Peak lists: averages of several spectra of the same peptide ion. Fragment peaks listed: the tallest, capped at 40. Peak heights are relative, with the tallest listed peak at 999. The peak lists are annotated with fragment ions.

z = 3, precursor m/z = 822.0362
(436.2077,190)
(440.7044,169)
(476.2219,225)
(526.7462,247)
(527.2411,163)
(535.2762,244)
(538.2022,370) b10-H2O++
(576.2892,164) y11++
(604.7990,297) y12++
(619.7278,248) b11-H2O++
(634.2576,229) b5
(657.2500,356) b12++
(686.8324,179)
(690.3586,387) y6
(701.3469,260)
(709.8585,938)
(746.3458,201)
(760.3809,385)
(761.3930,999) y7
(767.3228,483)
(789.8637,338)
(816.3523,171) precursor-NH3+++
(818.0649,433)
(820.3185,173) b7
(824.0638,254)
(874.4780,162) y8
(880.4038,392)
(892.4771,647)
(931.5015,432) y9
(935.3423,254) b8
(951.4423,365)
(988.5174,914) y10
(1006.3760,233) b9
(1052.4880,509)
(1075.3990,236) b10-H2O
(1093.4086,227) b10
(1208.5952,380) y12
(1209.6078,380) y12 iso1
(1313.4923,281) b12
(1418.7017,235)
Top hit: HDAFYGEDASYGYGGIADDLSIK
Confidence: 99%
Mods: none; Monoisotopic mass: 2463.0866 Da; Residues the ladder does not order: H1-Y5, G6-E7, D18-K23

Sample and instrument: Sample origin: Zea mays. MS2 fragmentation method: CID.